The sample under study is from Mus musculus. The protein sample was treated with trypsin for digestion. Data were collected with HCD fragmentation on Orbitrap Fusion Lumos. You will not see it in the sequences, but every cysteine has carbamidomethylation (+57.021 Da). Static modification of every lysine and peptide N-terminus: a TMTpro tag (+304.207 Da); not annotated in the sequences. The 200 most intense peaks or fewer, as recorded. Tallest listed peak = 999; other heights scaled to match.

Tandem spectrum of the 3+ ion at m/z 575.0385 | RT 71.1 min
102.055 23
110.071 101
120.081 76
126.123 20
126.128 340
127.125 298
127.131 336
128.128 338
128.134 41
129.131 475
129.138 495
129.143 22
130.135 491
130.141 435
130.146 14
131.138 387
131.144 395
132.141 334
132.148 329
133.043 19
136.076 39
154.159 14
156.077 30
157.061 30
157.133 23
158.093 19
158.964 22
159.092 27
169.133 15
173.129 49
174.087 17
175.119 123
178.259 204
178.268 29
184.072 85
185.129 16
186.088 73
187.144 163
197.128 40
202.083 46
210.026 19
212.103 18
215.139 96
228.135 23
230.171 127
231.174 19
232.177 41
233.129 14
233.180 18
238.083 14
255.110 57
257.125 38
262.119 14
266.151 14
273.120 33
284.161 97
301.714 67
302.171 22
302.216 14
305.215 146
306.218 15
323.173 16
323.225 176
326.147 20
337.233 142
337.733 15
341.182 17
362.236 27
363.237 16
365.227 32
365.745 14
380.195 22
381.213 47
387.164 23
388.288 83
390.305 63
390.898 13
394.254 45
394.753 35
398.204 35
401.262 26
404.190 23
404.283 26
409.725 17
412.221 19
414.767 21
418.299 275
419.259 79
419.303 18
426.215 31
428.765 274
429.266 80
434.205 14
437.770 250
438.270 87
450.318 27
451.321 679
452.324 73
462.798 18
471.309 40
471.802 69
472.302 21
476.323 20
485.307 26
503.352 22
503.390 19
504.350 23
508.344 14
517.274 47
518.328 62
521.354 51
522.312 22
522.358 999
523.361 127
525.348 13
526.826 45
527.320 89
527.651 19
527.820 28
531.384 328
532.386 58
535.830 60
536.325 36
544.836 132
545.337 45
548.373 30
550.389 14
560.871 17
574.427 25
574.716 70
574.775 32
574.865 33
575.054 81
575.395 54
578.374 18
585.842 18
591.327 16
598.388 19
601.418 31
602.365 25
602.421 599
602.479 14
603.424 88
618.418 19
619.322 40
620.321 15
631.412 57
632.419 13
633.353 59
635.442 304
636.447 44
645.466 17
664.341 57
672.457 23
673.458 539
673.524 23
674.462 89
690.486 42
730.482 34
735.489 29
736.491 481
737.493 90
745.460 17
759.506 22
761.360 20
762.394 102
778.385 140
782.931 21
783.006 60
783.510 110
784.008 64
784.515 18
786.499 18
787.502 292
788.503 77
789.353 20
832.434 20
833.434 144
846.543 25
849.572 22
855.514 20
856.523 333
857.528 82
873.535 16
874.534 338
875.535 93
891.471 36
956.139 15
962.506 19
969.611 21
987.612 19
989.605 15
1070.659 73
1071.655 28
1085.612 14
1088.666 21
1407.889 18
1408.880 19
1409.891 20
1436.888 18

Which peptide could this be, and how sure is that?
IIAANSITLAK (confident, 99%)

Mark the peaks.
522.358	y2
451.321	y1
602.421	b3
673.458	b4
129.138	tag reporter
130.135	tag reporter
736.491	y4
129.131	tag reporter
130.141	tag reporter
131.144	tag reporter
131.138	tag reporter
126.128	tag reporter
128.128	tag reporter
874.534	b6
127.131	tag reporter
132.141	tag reporter
856.523	b6-18
132.148	tag reporter
531.384	b2
635.442	y3
127.125	tag reporter
787.502	b5
418.299	b1
187.144	internal IT-28
305.215	cleaved tag
523.361	y2 iso1
284.161	internal SIT-18
215.139	internal IT
875.535	b6 iso1
737.493	y4 iso1
674.462	b4 iso1
603.424	b3 iso1
184.072	internal NS-18
857.528	b6-18 iso1
788.503	b5 iso1
452.324	y1 iso1
1070.659	b8-18
186.088	internal AN
390.305	a1
532.386	b2 iso1
255.110	internal ANS-18
202.083	internal NS
636.447	y3 iso1
128.134	tag reporter
197.128	internal IT-18
257.125	internal AAN
273.120	internal ANS
1071.655	b8-18 iso1
846.543	a6
504.350	y2-18
157.133	internal IA-28
129.143	tag reporter
302.171	internal SIT
759.506	a5
849.572	y5
969.611	b7-18
1088.666	b8
126.123	tag reporter
503.390	a2
618.418	y3-17
158.093	internal AN-28
987.612	b7
419.303	b1 iso1
645.466	a4
174.087	internal NS-28
185.129	internal IA
306.218	cleaved tag iso1
130.146	tag reporter

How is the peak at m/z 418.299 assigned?
Ion b1 is the peak at m/z 418.299: the first residue (I), charge 1+.

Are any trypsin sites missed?
Count: 0.

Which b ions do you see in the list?
b1, b2, b3, b4, b5, b6, b7 and b8.

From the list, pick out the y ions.
y1, y2, y3, y4 and y5.